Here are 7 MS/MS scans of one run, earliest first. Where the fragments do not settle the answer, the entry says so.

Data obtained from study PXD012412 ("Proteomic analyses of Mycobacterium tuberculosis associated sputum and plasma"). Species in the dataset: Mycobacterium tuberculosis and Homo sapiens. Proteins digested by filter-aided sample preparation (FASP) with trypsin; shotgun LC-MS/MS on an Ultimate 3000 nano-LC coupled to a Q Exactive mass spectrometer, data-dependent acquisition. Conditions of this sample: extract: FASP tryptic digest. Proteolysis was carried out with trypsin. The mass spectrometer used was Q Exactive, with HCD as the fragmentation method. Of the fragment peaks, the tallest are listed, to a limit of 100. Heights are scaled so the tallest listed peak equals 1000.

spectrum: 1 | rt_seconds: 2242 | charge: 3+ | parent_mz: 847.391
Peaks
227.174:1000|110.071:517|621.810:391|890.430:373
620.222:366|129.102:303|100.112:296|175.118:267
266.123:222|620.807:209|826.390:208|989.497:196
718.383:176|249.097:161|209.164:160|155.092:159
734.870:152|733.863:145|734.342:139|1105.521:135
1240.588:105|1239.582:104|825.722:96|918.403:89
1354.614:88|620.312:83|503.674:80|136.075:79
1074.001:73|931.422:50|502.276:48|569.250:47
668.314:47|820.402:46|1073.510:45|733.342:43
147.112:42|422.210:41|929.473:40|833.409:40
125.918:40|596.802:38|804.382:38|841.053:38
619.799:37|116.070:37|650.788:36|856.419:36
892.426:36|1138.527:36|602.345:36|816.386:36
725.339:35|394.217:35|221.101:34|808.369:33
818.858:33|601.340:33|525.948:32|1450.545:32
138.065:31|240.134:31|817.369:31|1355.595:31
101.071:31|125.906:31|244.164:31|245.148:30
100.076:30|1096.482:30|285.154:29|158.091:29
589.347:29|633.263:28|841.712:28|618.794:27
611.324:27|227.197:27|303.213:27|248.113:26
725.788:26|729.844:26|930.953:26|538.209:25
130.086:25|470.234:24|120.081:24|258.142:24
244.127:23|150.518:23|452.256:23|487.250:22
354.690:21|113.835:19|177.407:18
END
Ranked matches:
#1 HQGVM(ox)VGMGQKDCYVGDEAQSKR isolated at M+1 (90%)
Theoretical neutral mass: 2538.1414 Da
From protein: Beta-actin-like protein 2 (ACTBL2, Q562R1)
Residues: 41-63
Order not fixed by the main ion series: H1-Q2, G3-V4, M8-Y14, A19-S21
Peaks accounted for:
175.118	y(1)+
303.213	y(2)+
589.347	y(5)+
718.383	y(6)+
833.409	y(7)+
890.430	y(8)+
989.497	y(9)+
266.123	b(2)+
422.210	b(4)+
569.250	b(5)+
668.314	b(6)+
725.339	b(7)+
158.091	y(1)-NH3+
816.386	y(7)-NH3+
248.113	b(2)-H2O+
249.097	b(2)-NH3+
394.217	a(4)+
825.722	p-CH4SO+++
841.053	p-H2O+++
285.154	internal QGV
101.071	imm Q
110.071	imm H
136.075	imm Y

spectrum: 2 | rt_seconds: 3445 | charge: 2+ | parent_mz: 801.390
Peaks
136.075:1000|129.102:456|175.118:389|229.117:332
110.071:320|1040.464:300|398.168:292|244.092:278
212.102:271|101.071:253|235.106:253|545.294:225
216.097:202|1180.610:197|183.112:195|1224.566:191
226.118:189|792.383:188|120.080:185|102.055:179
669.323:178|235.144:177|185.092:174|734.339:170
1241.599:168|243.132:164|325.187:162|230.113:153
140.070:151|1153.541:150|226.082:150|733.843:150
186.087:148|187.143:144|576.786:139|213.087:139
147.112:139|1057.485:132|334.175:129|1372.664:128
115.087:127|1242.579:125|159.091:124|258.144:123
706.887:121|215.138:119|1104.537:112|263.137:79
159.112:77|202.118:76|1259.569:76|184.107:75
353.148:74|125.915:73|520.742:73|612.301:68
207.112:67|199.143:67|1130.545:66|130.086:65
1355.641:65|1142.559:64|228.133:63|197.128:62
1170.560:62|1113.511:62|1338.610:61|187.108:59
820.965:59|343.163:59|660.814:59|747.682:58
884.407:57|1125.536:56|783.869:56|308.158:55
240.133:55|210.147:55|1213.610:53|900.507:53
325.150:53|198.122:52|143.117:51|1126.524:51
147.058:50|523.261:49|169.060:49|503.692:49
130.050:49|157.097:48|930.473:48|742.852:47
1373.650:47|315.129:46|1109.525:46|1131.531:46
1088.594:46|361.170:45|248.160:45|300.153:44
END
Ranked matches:
#1 QTLENERGELANEV (99%)
Theoretical neutral mass: 1600.7693 Da
From protein: Myosin-9 (MYH9, P35579)
Residues: 1220-1233
Order not fixed by the main ion series: Q1-T2, N5-E9
Peaks accounted for:
361.170	y(3)+
545.294	y(5)+
1130.545	y(10)+
1259.569	y(11)+
1372.664	y(12)+
230.113	b(2)+
1057.485	b(9)+
1170.560	b(10)+
1241.599	b(11)+
1355.641	b(12)+
742.852	b(13)++
229.117	y(2)-H2O+
343.163	y(3)-H2O+
1113.511	y(10)-NH3+
1242.579	y(11)-NH3+
212.102	b(2)-H2O+
213.087	b(2)-NH3+
325.187	b(3)-H2O+
1040.464	b(9)-NH3+
520.742	b(9)-NH3++
1153.541	b(10)-NH3+
576.786	b(10)-H2O++
1224.566	b(11)-NH3+
612.301	b(11)-H2O++
1338.610	b(12)-NH3+
669.323	b(12)-H2O++
733.843	b(13)-H2O++
734.339	b(13)-NH3++
101.071	a(1)+
202.118	a(2)+
1213.610	a(11)+
792.383	p-H2O++
300.153	internal GEL
315.129	internal ANE
102.055	imm E

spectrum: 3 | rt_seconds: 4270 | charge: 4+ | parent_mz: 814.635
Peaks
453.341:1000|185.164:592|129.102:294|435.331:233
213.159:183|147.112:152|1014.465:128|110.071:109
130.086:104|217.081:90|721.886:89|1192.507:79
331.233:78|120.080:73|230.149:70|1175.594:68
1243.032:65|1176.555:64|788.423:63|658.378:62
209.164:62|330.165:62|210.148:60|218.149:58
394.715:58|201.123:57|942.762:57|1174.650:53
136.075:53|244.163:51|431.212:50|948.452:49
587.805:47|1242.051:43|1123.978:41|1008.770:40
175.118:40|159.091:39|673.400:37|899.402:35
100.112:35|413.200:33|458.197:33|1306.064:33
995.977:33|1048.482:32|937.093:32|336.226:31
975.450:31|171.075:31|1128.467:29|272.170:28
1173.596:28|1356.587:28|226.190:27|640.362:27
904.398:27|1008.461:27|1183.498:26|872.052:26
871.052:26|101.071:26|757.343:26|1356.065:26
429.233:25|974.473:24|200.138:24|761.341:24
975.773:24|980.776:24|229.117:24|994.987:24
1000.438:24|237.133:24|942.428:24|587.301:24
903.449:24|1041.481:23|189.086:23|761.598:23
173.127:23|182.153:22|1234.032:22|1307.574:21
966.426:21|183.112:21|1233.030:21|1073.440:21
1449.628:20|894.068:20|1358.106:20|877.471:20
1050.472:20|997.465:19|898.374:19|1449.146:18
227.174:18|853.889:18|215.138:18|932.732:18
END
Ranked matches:
#1 LVTDLTKVHTECCHGDLLEC(pam)ADDRADLAK (30%)
Peaks accounted for:
147.112	y(1)+
218.149	y(2)+
331.233	y(3)+
673.400	y(6)+
788.423	y(7)+
394.715	y(7)++
903.449	y(8)+
761.598	y(27)++++
213.159	b(2)+
429.233	b(4)+
975.773	b(26)+++
129.102	y(1)-H2O+
130.086	y(1)-NH3+
200.138	y(2)-H2O+
201.123	y(2)-NH3+
1234.032	y(22)-H2O++
185.164	a(2)+
330.165	internal TDL
431.212	internal TDLT
458.197	internal ADDR
110.071	imm H

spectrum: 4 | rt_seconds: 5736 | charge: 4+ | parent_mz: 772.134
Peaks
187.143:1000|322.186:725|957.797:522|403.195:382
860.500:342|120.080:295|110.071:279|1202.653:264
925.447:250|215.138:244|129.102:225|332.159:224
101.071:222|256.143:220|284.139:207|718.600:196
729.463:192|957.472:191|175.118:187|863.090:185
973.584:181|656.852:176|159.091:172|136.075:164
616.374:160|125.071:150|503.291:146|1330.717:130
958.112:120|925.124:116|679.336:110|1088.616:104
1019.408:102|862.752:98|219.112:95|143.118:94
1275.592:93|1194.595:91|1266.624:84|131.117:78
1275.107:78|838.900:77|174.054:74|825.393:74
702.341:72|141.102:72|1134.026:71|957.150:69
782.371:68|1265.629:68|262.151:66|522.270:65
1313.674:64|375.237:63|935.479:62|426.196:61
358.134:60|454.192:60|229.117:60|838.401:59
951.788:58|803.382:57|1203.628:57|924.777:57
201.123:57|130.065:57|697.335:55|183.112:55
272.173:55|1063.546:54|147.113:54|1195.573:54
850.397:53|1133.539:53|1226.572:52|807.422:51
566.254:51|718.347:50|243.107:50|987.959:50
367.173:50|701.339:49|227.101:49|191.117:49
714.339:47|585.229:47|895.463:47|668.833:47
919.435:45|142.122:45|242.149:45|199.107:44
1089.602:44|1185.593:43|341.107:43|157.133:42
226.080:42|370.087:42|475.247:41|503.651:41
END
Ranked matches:
#1 TIPWLENRVPENTMHAMQQKLEDFR isolated at M+2 (98%)
Theoretical neutral mass: 3082.5117 Da
From protein: Alpha-actinin-1 (ACTN1, P12814)
Residues: 293-317
Order not fixed by the main ion series: T1-I2, L5-V9, P10-H15
Peaks accounted for:
175.118	y(1)+
322.186	y(2)+
219.112	y(3)++
566.254	y(4)+
679.336	y(5)+
807.422	y(6)+
935.479	y(7)+
1063.546	y(8)+
1194.595	y(9)+
1265.629	y(10)+
987.959	y(16)++
862.752	y(21)+++
924.777	y(22)+++
215.138	b(2)+
187.143	a(2)+
101.071	imm Q
110.071	imm H
120.080	imm F
159.091	imm W
863.090	y(21)+++ isotope
1266.624	y(10)+ isotope

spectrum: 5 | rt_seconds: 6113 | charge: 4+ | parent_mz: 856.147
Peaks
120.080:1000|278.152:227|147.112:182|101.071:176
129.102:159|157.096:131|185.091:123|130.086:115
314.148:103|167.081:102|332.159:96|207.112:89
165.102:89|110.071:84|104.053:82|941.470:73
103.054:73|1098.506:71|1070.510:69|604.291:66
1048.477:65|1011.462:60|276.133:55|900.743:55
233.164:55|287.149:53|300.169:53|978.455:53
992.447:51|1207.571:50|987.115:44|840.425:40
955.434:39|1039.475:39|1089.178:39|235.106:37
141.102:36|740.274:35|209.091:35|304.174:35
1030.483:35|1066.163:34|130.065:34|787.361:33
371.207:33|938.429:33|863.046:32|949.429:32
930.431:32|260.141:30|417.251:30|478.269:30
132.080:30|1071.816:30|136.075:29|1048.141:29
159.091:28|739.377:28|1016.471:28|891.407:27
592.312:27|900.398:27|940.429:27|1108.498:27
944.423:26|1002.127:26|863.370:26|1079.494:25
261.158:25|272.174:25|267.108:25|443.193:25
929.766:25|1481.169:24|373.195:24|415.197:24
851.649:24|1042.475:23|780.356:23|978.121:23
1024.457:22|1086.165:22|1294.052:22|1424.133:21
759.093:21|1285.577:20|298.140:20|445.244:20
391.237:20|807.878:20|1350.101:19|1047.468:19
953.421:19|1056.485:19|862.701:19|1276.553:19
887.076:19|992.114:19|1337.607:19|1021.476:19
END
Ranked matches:
#1 FRCPEALFQ(deam)PSFLGMESCGIHETTFNSIMK (35%)
#2 FRCPEALFQPSFLGMESCGIHETTFNSIMK isolated at M+1 (35%)
#3 FR(cit)CPEALFQPSFLGMESCGIHETTFNSIMK (10%)
Peaks accounted for (top candidate):
147.112	y(1)+
278.152	y(2)+
391.237	y(3)+
478.269	y(4)+
592.312	y(5)+
739.377	y(6)+
840.425	y(7)+
941.470	y(8)+
1070.510	y(9)+
1207.571	y(10)+
604.291	y(10)++
930.431	y(25)+++
780.356	y(28)++++
304.174	b(2)+
129.102	y(1)-H2O+
130.086	y(1)-NH3+
260.141	y(2)-H2O+
287.149	b(2)-NH3+
851.649	p-H2O++++
157.096	internal PS-CO
167.081	internal PS-H2O
185.091	internal PS
207.112	internal SF-CO
233.164	internal LF-CO
235.106	internal SF
261.158	internal LF
267.108	internal HE
298.140	internal PEA
314.148	internal PSF-H2O
332.159	internal PSF
445.244	internal PSFL
104.053	imm M
110.071	imm H
120.080	imm F

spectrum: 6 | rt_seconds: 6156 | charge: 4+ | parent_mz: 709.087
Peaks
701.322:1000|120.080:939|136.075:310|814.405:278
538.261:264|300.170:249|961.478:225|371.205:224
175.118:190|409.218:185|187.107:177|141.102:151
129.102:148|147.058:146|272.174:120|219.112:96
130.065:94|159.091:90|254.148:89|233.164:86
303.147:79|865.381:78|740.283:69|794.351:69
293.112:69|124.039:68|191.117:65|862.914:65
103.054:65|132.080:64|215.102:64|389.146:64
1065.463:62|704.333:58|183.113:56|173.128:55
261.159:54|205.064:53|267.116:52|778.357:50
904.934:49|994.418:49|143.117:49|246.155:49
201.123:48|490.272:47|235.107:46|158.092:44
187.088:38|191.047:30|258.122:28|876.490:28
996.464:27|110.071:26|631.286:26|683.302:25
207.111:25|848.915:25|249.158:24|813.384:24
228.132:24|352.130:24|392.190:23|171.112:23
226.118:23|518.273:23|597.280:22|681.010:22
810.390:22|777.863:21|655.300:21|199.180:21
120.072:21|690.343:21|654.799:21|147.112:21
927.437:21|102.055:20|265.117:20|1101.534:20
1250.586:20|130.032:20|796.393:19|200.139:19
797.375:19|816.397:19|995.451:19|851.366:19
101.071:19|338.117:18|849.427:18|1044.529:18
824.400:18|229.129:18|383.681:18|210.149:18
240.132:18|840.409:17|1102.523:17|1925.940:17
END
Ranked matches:
#1 DVCKNYAEAK(lac)DVFLGM(ox)FLYEYAR (65%)
#2 DVCK(lac)NYAEAKDVFLGM(ox)FLYEYAR (5%)
The peaks do not settle the modification site.
Peaks accounted for (top candidate):
175.118	y(1)+
246.155	y(2)+
409.218	y(3)+
538.261	y(4)+
701.322	y(5)+
814.405	y(6)+
961.478	y(7)+
215.102	b(2)+
794.351	b(7)+
994.418	b(9)+
778.357	b(13)++
158.092	y(1)-NH3+
229.129	y(2)-NH3+
392.190	y(3)-NH3+
796.393	y(6)-H2O+
797.375	y(6)-NH3+
1101.534	y(9)-CH4SO+
187.107	a(2)+
143.117	internal LG-CO
171.112	internal LG
205.064	internal GM(ox)
207.111	internal YA-CO
233.164	internal FL-CO
235.107	internal YA
261.159	internal FL
265.117	internal YE-CO
293.112	internal YE
352.130	internal GM(ox)F
102.055	imm E
120.080	imm F
136.075	imm Y

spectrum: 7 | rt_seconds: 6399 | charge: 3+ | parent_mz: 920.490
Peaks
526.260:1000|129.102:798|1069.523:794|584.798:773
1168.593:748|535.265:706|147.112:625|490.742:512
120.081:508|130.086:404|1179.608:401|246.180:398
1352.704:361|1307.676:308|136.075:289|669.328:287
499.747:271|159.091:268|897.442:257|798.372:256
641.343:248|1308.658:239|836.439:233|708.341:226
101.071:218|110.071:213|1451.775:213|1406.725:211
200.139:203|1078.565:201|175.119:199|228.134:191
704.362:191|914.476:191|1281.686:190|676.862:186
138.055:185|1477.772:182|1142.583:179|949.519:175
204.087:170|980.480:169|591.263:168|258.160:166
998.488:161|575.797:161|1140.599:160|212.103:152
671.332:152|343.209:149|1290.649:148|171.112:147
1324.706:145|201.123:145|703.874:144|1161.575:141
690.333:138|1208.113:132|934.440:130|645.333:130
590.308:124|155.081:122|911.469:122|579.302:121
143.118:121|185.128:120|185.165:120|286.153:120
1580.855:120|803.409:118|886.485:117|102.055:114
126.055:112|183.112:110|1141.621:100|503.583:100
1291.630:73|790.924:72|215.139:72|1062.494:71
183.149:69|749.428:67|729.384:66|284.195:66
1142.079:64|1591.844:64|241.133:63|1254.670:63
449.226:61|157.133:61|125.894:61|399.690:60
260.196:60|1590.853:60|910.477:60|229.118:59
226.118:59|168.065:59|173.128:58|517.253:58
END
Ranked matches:
#1 SVRPNDEVTAVLAVQTELKECMVVK isolated at M+1 (90%)
Theoretical neutral mass: 2757.4405 Da
From protein: Prolactin-inducible protein (PIP, P12273)
Residues: 45-69
Order not fixed by the main ion series: S1-R3, P4-D6
Peaks accounted for:
147.112	y(1)+
246.180	y(2)+
173.128	y(3)++
579.302	y(5)+
708.341	y(6)+
836.439	y(7)+
949.519	y(8)+
1078.565	y(9)+
1179.608	y(10)+
590.308	y(10)++
1307.676	y(11)+
1406.725	y(12)+
703.874	y(12)++
1477.772	y(13)+
1590.853	y(14)+
343.209	b(3)+
669.328	b(6)+
798.372	b(7)+
399.690	b(7)++
897.442	b(8)+
449.226	b(8)++
998.488	b(9)+
499.747	b(9)++
1069.523	b(10)+
535.265	b(10)++
1168.593	b(11)+
584.798	b(11)++
1281.686	b(12)+
641.343	b(12)++
1352.704	b(13)+
676.862	b(13)++
1451.775	b(14)+
1142.079	b(21)++
129.102	y(1)-H2O+
130.086	y(1)-NH3+
690.333	y(6)-H2O+
1290.649	y(11)-NH3+
645.333	y(11)-H2O++
980.480	b(9)-H2O+
490.742	b(9)-H2O++
526.260	b(10)-H2O++
575.797	b(11)-H2O++
1140.599	a(11)+
914.476	p-NH3+++
143.118	internal AV-CO
157.133	internal LA-CO
171.112	internal AV
183.112	internal VT-H2O
185.128	internal LA
200.139	internal VQ-CO
201.123	internal VT
212.103	internal PN
228.134	internal VQ
229.118	internal EV
284.195	internal AVL
101.071	imm Q
102.055	imm E
1142.583	b(21)++ isotope
1591.844	y(14)+ isotope